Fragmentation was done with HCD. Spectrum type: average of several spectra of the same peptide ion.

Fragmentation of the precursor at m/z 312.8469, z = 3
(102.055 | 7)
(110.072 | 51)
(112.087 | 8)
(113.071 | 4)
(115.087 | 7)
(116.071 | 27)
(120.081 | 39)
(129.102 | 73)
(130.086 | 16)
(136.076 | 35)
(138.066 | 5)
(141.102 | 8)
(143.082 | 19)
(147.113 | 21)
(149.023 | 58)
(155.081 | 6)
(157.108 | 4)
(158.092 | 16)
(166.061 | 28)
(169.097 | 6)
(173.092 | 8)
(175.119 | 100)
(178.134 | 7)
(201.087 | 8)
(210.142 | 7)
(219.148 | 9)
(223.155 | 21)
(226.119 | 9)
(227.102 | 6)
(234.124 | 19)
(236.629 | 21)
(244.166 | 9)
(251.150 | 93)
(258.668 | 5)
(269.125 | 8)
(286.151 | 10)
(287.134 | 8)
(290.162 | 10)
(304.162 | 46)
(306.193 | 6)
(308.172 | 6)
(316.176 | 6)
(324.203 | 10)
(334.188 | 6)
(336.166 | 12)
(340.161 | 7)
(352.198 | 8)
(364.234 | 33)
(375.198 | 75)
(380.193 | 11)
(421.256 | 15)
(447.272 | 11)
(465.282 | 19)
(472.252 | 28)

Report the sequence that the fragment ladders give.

With a charge of 3+, the precursor at m/z 312.8469 amounts to 935.519 Da as a neutral molecule.

With water plus a proton (19.018) as the starting point, the y ladder from the C-terminus reads:
y1 175.119: +156.101 = R
y2 304.162: +129.043 = E
y3 375.198: +71.036 = A
y4 472.252: +97.054 = P
Mass difference, last y ion to MH+: 464.27 = residues left unassigned

The b ions, taken from the N-terminus, build up from a proton (1.007):
b2 251.150: +250.143 = a gap that could be H + L/I
b3 364.234: +113.084 = L/I
b4 465.282: +101.048 = T

What the steps support is [gap 250.143]LTPAER; they leave the rest open. Any L could be I.

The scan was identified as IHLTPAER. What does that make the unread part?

- IH: calculated 250.143, observed 250.143
Calculated mass 935.519 Da; observed 935.519 Da.

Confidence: 99%
Ions assigned:
ion	m/z
y1	175.119
b2	251.150
y3	375.198
Imm-H	110.072
y2	304.162
b3	364.234
y4	472.252
a2	223.155
y4 2+	236.629
b4	465.282
y1-NH3	158.092
b4-H2O	447.272
y2-H2O	286.151
internal AE-CO	173.092
y2-NH3	287.134
Imm-R-NH3	112.087
internal PA-CO	141.102
internal AE	201.087
internal HLT	352.198
Imm-E	102.055
internal PA	169.097
internal HLT-H2O	334.188
y1-H2O	157.108